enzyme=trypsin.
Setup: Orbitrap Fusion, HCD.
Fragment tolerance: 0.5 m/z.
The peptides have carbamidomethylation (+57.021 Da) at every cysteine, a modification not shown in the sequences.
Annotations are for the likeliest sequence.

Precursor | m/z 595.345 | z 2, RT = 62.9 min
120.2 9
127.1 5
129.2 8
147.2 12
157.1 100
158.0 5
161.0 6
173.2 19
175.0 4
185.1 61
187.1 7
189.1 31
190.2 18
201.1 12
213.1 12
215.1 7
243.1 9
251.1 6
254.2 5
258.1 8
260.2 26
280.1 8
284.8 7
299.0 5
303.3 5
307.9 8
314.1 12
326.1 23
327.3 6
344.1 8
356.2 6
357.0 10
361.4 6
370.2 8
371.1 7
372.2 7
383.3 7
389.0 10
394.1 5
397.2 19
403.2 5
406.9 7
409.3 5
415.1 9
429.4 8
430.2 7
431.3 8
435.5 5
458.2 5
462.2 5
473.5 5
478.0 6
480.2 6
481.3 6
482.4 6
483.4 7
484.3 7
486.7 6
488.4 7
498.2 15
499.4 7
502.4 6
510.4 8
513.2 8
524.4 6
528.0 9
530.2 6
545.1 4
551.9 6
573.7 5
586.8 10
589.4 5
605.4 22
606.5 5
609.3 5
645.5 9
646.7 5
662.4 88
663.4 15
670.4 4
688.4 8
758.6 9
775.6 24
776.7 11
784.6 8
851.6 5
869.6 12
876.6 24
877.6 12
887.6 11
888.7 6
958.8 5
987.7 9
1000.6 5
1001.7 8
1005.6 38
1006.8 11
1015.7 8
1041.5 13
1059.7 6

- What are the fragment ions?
  147.2,y1+ +K
260.2,y2+ +I
605.4,y5+ +PTF
303.3,y5++
662.4,y6+ +G
775.6,y7+ +L
876.6,y8+ +T
1005.6,y9+ +E
185.1,b2+ +AI
314.1,b3+ +E
415.1,b4+ +T
129.2,y1-H2O+
397.2,b4-H2O+
510.4,b5-H2O+
157.1,a2+
120.2,F immonium
606.5,y5+ M+1
663.4,y6+ M+1
776.7,y7+ M+1
877.6,y8+ M+1

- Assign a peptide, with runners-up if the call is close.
  AIETLGPTFIK
P(correct): 99%
Other candidates: none

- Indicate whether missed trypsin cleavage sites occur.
  Missed sites: 0.

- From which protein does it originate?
  Putative ubiquinone biosynthesis protein (TK0001_4667, A0A2N9AVB1), residues 76 to 86 (shared; other genes: 2).

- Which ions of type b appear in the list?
  b2, b3 and b4.

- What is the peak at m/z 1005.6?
  The m/z 1005.6 peak is y9+, meaning the last 9 residues (ETLGPTFIK), charge 1+.